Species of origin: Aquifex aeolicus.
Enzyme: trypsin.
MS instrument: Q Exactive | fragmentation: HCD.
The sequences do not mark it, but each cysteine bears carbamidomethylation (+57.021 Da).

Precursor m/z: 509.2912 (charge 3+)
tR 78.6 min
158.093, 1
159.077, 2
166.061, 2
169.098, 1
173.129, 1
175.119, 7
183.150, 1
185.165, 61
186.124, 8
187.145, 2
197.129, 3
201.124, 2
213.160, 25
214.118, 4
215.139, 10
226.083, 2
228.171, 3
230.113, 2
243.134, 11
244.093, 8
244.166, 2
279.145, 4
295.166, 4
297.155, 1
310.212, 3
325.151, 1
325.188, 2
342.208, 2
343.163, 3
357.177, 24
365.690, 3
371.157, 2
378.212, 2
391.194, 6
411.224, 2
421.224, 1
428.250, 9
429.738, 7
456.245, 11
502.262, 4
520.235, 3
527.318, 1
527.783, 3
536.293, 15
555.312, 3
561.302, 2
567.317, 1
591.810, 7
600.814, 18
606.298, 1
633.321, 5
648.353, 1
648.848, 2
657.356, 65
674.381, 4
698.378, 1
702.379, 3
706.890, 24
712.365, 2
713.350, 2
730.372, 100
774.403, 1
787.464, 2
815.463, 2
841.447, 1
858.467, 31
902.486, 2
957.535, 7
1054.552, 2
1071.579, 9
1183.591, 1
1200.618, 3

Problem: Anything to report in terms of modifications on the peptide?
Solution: No, nothing to report.

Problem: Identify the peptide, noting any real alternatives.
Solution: IVLENVKPLESER
Conf.: confident, 99%

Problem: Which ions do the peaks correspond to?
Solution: 175.12 y1; 391.19 y3; 520.24 y4; 633.32 y5; 730.37 y6; 365.69 y6 2+; 858.47 y7; 429.74 y7 2+; 957.54 y8; 1071.58 y9; 536.29 y9 2+; 1200.62 y10; 600.81 y10 2+; 657.36 y11 2+; 706.89 y12 2+; 213.16 b2; 158.09 y1-NH3; 712.37 y6-H2O; 713.35 y6-NH3; 357.18 y6-NH3 2+; 841.45 y7-NH3; 421.22 y7-NH3 2+; 1054.55 y9-NH3; 527.78 y9-NH3 2+; 1183.59 y10-NH3; 591.81 y10-H2O 2+; 648.35 y11-H2O 2+; 648.85 y11-NH3 2+; 698.38 y12-NH3 2+; 185.17 a2; 186.12 int. NV-CO; 214.12 int. NV; 215.14 int. LE-CO; 226.08 int. EN-H2O; 228.17 int. VK; 243.13 int. LE; 244.09 int. EN; 325.15 int. ENV-H2O; 343.16 int. ENV; 456.25 int. VLEN

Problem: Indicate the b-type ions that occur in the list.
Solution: b2.

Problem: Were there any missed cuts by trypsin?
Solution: No, none.